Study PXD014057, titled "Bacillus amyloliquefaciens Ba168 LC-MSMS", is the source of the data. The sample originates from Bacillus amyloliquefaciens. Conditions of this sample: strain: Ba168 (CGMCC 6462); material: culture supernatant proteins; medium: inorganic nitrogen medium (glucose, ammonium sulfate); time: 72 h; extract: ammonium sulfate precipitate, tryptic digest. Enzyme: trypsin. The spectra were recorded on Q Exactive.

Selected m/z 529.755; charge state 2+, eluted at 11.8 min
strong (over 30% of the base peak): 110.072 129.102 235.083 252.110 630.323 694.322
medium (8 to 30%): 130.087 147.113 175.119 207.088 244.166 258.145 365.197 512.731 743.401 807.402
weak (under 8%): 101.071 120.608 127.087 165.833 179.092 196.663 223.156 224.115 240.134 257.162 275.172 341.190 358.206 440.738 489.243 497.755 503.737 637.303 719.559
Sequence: NHISNAM[Oxidation]QK, 0.99
Molecular formula: C42H71N15O15S; Calculated mass: 1057.4975 Da; Matched intensity: 80%; Bond coverage: 5 of 8; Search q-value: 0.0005; Protein's organism: Bacillus amyloliquefaciens; Precursor neutral mass: 1057.495 Da; Order taken from the database: N1-H2, S4-A6
Peaks accounted for: 252.110: b2 | 235.083: b2-17 | 110.072: imm H | 129.102: y1-18 | 694.322: y6 | 630.323: y6-64 | 807.402: y7 | 743.401: y7-64 | 258.145: y2-17 | 130.087: y1-17 | 365.197: b3 | 147.113: y1 | 101.071: imm Q | 637.303: b6 | 275.172: y2 | 358.206: y3-64 | 497.755: precursor-64^2+ | 257.162: y2-18 | 224.115: a2